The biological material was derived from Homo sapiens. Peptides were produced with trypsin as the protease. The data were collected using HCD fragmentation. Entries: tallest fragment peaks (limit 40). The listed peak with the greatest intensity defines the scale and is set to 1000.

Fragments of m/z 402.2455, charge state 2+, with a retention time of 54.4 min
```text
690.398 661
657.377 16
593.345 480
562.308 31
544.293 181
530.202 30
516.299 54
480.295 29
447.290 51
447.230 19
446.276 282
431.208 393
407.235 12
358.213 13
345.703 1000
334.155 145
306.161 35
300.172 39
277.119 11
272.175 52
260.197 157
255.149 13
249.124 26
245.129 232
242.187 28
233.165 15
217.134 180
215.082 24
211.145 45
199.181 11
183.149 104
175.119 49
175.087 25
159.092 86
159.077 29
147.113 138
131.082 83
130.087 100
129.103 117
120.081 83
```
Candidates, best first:
- LPFWLK 0.98
Modifications: none
Chemical formula: C43H62N8O7
Monoisotopic mass: 802.4741 Da
Mass error: +2.9 ppm
Observed mass: 802.476 Da
Fragment assignments:
  120.081 imm F
  129.103 y_1-H2O
  130.087 y_1-NH3
  147.113 y_1
  159.092 imm W
  183.149 a_2
  211.145 b_2
  217.134 internal-PF-CO
  242.187 y_2-H2O
  245.129 internal-PF
  260.197 y_2
  272.175 internal-WL-CO
  300.172 internal-WL
  306.161 internal-FW-CO
  334.155 internal-FW
  345.703 y_5++
  358.213 b_3
  431.208 internal-PFW
  446.276 y_3
  516.299 a_4
  544.293 b_4
  593.345 y_4
  657.377 b_5
  690.398 y_5